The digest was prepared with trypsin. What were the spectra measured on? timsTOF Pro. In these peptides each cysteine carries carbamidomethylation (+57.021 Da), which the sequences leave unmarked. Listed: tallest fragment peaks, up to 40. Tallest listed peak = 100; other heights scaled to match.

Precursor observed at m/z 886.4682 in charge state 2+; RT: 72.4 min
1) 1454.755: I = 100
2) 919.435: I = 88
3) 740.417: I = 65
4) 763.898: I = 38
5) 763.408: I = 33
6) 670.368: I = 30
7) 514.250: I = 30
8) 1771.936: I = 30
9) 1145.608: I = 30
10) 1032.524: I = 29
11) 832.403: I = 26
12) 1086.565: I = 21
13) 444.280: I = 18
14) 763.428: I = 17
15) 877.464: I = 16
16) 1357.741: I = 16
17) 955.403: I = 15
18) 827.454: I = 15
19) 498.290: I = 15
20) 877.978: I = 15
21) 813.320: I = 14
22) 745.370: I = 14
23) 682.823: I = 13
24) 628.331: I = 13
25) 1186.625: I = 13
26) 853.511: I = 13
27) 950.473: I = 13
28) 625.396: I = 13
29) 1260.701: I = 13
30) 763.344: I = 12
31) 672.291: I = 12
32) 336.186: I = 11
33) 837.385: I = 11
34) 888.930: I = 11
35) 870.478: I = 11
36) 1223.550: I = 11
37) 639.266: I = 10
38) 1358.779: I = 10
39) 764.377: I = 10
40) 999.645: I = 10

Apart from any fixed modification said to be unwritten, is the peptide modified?
None to report.

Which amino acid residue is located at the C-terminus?
K (lysine).

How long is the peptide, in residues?
A total of 17 residues.

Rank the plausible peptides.
1. EGVEVILISSGEDPVTK, 99%

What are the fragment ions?
* 444.28 = y4
* 514.25 = b5
* 740.42 = b7
* 745.37 = y7
* 832.40 = y8
* 877.46 = parent-H2O++
* 919.44 = y9
* 1032.52 = y10
* 1145.61 = y11
* 1771.94 = parent

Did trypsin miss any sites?
No, none.

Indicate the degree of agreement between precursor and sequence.
The calculated value is m/z 886.4698, and the resulting error is -1.8 ppm.